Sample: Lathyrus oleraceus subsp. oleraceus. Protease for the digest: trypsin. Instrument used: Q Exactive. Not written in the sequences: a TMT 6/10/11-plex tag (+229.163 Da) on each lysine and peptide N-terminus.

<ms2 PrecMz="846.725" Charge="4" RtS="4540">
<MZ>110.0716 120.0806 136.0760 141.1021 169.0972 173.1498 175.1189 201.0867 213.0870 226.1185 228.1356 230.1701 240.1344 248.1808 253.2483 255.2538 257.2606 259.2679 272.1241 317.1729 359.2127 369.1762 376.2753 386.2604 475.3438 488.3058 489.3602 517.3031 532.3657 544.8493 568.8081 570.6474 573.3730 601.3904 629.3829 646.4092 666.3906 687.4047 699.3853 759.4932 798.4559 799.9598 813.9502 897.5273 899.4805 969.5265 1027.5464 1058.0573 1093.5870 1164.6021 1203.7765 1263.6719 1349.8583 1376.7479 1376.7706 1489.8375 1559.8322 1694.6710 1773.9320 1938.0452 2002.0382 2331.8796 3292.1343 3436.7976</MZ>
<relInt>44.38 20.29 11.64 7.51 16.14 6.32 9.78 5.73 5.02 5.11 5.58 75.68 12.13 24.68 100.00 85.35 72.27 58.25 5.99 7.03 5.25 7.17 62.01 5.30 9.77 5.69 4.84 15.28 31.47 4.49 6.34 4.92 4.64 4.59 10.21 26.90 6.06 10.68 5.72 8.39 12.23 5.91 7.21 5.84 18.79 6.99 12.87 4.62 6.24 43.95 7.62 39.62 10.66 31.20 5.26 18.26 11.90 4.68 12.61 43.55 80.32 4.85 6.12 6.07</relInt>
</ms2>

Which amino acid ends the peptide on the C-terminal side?
It is lysine (K).

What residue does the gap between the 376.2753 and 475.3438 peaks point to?
A residue mass of 99.0684, that of valine (V), matches the observed gap of 99.0685.

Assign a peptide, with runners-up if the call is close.
#1 GVMLGPDQHVILHM(ox)LDIAPAAEALNGVK (almost certain, 99%)

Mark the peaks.
2002.0382 is b16; 230.1701 is whole tag; 376.2753 is y1; 110.0716 is imm. H; 1164.6021 is b9; 1938.0452 is b16-CH4SO; 1263.6719 is b10; 532.3657 is y3; 1376.7479 is b11; 646.4092 is y4; 899.4805 is b7; 1489.8375 is b12; 169.0972 is int AP; 517.3031 is b3; 1027.5464 is b8; 1773.9320 is b14; 240.1344 is int APA; 687.4047 is b5; 629.3829 is y4-NH3; 475.3438 is y2; 759.4932 is y5; 141.1021 is int AP-CO; 813.9502 is b13++; 369.1762 is int PAAE; 1093.5870 is b18++; 272.1241 is int AAE; 201.0867 is int AE; 228.1356 is int LN; 386.2604 is b2; 213.0870 is int PD; 1058.0573 is b17++

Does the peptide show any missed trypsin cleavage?
Zero.

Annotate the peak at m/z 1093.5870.
Identity of m/z 1093.5870: b18++ - the first 18 residues (GVMLGPDQHVILHMLDIA), charge 2+.

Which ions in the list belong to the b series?
b2, b3, b5, b7, b8, b9, b10, b11, b12, b13, b14, b16, b17 and b18.

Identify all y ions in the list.
y1, y2, y3, y4 and y5.